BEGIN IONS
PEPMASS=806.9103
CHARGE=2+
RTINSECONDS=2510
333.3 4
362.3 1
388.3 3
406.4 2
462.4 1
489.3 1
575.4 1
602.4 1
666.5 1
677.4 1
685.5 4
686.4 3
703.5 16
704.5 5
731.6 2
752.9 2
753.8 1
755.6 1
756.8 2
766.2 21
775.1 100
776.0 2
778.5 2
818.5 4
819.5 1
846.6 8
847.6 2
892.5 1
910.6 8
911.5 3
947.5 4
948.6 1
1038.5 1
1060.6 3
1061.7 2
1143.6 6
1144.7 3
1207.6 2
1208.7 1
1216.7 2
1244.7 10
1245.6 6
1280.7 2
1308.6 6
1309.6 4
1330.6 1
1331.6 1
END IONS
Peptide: (+304.21)-TM(+15.99)LEDQLEGTR (firm, 99%)
Mods: an iTRAQ 8-plex tag on the N-terminus and oxidation on M2 | Molecular formula: C59[13C]7H113N18[15N]O25S | Error: -1.3 ppm | Intensity explained: 23% | Backbone bonds with an ion: 5 of 10 | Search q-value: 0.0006 | Residues the ladder does not order: T1-M2, Q6-E8, G9-R11
Fragment assignments: 333.3 y3 +GTR; 703.5 y6 +QLE; 818.5 y7 +D; 947.5 y8 +E; 1060.6 y9 +L; 666.5 b3 +(+304.21)-TM(+15.99)L; 910.6 b5 +ED; 1280.7 b8 +QLE; 685.5 y6-H2O; 892.5 b5-H2O; 704.5 y6 isotope; 819.5 y7 isotope; 911.5 b5 isotope; 948.6 y8 isotope; 1061.7 y9 isotope

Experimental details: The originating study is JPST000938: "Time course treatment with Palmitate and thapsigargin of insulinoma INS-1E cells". Taxon: Rattus rattus. Protease for the digest: trypsin. The peptide ions were fragmented by CID; the mass spectrometer was LTQ Orbitrap Velos. Fragments were measured at unit resolution, so match them within 0.5 m/z.